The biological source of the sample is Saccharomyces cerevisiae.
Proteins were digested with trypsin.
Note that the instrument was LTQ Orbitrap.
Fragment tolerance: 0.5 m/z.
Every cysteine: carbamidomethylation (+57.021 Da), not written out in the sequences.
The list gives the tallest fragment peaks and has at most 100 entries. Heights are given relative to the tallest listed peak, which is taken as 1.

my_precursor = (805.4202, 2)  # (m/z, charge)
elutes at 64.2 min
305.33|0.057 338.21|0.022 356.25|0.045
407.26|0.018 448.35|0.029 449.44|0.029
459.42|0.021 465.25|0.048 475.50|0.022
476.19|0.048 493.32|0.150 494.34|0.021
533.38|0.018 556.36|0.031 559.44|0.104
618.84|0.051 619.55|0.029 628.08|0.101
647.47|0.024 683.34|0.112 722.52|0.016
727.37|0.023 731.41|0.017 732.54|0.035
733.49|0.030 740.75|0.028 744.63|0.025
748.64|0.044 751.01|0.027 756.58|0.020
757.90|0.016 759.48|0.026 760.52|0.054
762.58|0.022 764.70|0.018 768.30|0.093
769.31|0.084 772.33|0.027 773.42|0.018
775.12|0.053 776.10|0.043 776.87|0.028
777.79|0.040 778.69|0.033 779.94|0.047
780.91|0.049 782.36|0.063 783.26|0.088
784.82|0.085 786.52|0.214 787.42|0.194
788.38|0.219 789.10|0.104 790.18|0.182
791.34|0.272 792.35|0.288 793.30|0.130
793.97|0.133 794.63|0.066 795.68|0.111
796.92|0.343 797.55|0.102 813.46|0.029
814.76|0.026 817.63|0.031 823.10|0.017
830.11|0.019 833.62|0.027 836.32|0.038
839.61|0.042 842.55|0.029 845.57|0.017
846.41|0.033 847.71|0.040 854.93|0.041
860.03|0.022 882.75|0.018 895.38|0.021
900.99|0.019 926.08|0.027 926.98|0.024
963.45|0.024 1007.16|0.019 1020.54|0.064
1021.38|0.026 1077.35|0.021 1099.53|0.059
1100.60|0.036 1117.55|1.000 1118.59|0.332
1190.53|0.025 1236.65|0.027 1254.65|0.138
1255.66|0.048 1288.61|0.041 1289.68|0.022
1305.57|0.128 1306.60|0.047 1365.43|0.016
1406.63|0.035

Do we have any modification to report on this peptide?
Modifications to report: none.

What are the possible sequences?
- NLQHPPIYNLDTGK | 99%

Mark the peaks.
y3 (305.33), y5 (533.38), y6 (647.47), y9 (1020.54), y10 (1117.55), y10^2+ (559.44), y11 (1254.65), y11^2+ (628.08), b3 (356.25), b4 (493.32), b8 (963.45), b10 (1190.53), b11 (1305.57), b12 (1406.63), y7-H2O (792.35), y10-H2O (1099.53), y11-H2O (1236.65), b3-H2O (338.21), b4-NH3 (476.19), b7-H2O (782.36), b7-NH3 (783.26), b11-NH3 (1288.61), a4 (465.25), b4 13C (494.34), y7-H2O 13C (793.30), y9 13C (1021.38), y10 13C (1118.59), y11 13C (1255.66), b11-NH3 13C (1289.68), b11 13C (1306.60)

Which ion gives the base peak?
The signal at m/z 1117.55 is annotated y10: the last 10 residues (PPIYNLDTGK), charge 1+.

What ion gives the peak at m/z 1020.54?
That peak, m/z 1020.54, is y9: the last 9 residues (PIYNLDTGK), charge 1+.

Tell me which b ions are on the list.
b3, b4, b8, b10, b11 and b12.